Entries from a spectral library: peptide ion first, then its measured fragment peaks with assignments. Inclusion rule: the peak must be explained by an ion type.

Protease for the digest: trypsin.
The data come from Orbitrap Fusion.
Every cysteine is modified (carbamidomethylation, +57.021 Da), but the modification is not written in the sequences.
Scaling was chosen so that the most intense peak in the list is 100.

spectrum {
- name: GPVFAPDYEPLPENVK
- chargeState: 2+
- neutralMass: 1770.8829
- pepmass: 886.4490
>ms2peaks
	1300.6362   45 = y11
	1088.5602   6 = y9
	907.4814   6 = y8-18
	796.4542   43 = y7
	715.3307   13 = int(PDYEPL)
	699.4072   4 = y6
	650.3481   7 = int(PLPENV)
	586.3192   100 = y5
	569.2933   5 = y5-17
	505.1919   15 = int(PDYE)
	440.2134   14 = int(PENV)
	401.2180   5 = b4
	376.1501   5 = int(PDY)
	373.2230   12 = a4
	360.2230   6 = y3
	343.1979   5 = y3-17
	341.1451   21 = int(PEN)
	293.1118   3 = int(YE)
	284.1245   3 = int(APD)
	254.1496   29 = b3
	236.1388   7 = b3-18
	227.1016   4 = int(EP)
	226.1546   19 = a3
	213.0865   7 = int(PD)
	197.1283   5 = int(PV)
	169.1335   36 = int(PV-28)
	155.0813   46 = b2
	127.0863   22 = a2
	120.0806   7 = immonium F
}
Probability correct: 99%

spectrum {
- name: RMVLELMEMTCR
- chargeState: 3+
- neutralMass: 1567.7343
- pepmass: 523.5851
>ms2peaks
	1002.5073   14 = b8
	940.4097   8 = y7
	873.4736   14 = b7
	845.4681   10 = a7
	827.3222   34 = y6
	742.4282   75 = b6
	714.4317   26 = a6
	696.2799   95 = y5
	678.2699   16 = y5-18
	629.3429   100 = b5
	601.3490   22 = a5
	567.2381   57 = y4
	550.2100   8 = y4-17
	500.3016   21 = b4
	436.1967   33 = y3
	387.2159   12 = b3
	362.1381   9 = int(EMT)
	335.1487   12 = y2
	318.1223   10 = y2-17
	261.0900   26 = int(ME)
	243.1337   14 = int(LE)
	233.0948   12 = int(MT)
	231.1159   12 = int(MV)
	215.1382   16 = int(LE-28)
	203.1210   82 = int(MV-28)
	175.1187   18 = y1
}
Probability correct: 99%

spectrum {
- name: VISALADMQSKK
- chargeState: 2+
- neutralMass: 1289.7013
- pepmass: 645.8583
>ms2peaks
	1191.6431   3 = y11
	1078.5533   100 = y10
	991.5242   22 = y9
	920.4850   32 = y8
	807.4014   55 = y7
	736.3646   24 = y6
	621.3377   22 = y5
	539.7818   8 = y10(2+)
	496.2675   5 = y9(2+)
	490.2973   10 = y4
	475.2329   2 = int(MQSK)
	473.2697   2 = y4-17
	460.7470   8 = y8(2+)
	404.2048   2 = y7(2+)
	375.1328   2 = int(DMQ)
	371.2296   3 = b4
	362.2399   13 = y3
	353.2173   10 = b4-18
	344.1932   3 = int(QSK)
	343.2325   2 = a4
	343.1969   3 = int(SALA)
	318.1103   2 = int(ADM)
	300.1914   10 = b3
	300.1545   6 = int(LAD)
	282.1812   15 = b3-18
	275.2077   5 = y2
	272.1596   13 = int(ISA)
	260.1060   5 = int(MQ)
	254.1492   10 = int(ISA-18)
	247.0746   2 = int(DM)
	216.1340   9 = int(SK)
	213.1594   26 = b2
	201.1233   2 = int(IS)
	185.1645   91 = a2
	185.1286   3 = int(AL)
	159.0760   6 = int(SA)
	157.1333   3 = int(AL-28)
	147.1126   3 = y1
	131.0814   6 = int(SA-28)
	130.0861   2 = y1-17
	129.1021   10 = y1-18
}
Probability correct: 99%